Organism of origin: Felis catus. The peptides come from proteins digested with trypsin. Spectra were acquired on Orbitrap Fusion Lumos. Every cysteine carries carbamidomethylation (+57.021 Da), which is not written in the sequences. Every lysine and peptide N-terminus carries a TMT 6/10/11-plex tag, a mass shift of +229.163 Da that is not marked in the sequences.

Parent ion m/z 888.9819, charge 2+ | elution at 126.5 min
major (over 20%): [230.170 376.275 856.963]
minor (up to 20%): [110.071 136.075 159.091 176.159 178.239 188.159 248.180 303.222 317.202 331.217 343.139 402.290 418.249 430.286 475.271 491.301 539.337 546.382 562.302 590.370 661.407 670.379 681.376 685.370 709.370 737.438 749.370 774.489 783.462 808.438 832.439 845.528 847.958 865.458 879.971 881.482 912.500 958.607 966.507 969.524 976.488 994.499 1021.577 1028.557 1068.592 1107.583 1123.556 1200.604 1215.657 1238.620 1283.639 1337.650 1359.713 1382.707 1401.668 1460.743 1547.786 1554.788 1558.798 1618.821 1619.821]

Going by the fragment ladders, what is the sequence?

Since the precursor at m/z 888.9819 has charge 2+, its neutral mass is 1775.949 Da.

Stepping through the y ions from the C-terminus, beginning from water plus a proton (19.018):
y1 376.275: +357.257 = K(+229.16)
y2 539.337: +163.062 = Y
y3 670.379: +131.042 = M
y4 783.462: +113.083 = L/I
y5 912.500: +129.038 = E
y6 969.524: +57.024 = G
y7 1068.592: +99.068 = V
y8 1215.657: +147.065 = F
y10 1359.713: +144.056 = a mass that would fit G + S
Spacing between the final y ion and MH+: 417.24 = a mass that would fit G + M, or S + T, after taking off the terminal +229.16

Reading the b ions from the N-terminus, with a proton (1.007) as the start:
b1 317.202: +316.195 = S with the terminal +229.16
b2 418.249: +101.047 = T
b3 475.271: +57.022 = G
b4 562.302: +87.031 = S
b5 709.370: +147.068 = F
b6 808.438: +99.068 = V
b7 865.458: +57.020 = G
b8 994.499: +129.041 = E
b9 1107.583: +113.084 = L/I
b10 1238.620: +131.037 = M
The gap from the last b ion to the whole peptide (MH+, less water) is 520.33, which corresponds to a mass that would fit K(+229.16) + Y

STGSFVGELMYK, calculated mass 1775.953 Da, is the peptide that was matched. These steps cannot tell L from I.

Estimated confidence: 99%
Assigned peaks: imm. Y = 136.075, whole tag = 230.170, b(1) = 317.202, y(1) = 376.275, b(2) = 418.249, b(3) = 475.271, y(2) = 539.337, b(4) = 562.302, y(3) = 670.379, a(5) = 681.376, b(5) = 709.370, y(4) = 783.462, b(6) = 808.438, b(7) = 865.458, precursor-H2O++ = 879.971, y(5) = 912.500, a(8) = 966.507, y(6) = 969.524, b(8)-H2O = 976.488, b(8) = 994.499, y(7) = 1068.592, b(9) = 1107.583, y(8) = 1215.657, b(10) = 1238.620, y(10) = 1359.713